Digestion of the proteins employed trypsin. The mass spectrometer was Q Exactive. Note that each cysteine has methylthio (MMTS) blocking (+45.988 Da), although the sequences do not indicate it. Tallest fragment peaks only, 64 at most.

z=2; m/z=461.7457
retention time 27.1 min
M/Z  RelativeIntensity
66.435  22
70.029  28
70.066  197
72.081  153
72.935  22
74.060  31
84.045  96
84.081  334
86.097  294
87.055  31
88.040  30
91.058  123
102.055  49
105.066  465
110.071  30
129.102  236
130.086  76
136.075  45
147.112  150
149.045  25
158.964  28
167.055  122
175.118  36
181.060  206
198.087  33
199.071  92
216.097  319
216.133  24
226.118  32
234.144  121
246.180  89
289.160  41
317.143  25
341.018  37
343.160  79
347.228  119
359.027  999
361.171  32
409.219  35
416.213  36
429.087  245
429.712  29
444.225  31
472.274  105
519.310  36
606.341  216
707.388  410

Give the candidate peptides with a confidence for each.
SQTSTALSK
Probability correct: 99%

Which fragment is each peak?
147.112 -> y1 | 234.144 -> y2 | 347.228 -> y3 | 519.310 -> y5 | 606.341 -> y6 | 707.388 -> y7 | 216.097 -> b2 | 317.143 -> b3 | 129.102 -> y1-H2O | 130.086 -> y1-NH3 | 216.133 -> y2-H2O | 409.219 -> y8-H2O++ | 198.087 -> b2-H2O | 199.071 -> b2-NH3 | 361.171 -> int TSTA | 74.060 -> immonium T | 84.045 -> immonium Q-NH3 | 84.081 -> immonium K-NH3 | 86.097 -> immonium L/I

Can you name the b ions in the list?
b2 and b3.

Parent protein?
Copper-transporting ATPase (CCC2, P38995), residues 395 to 403.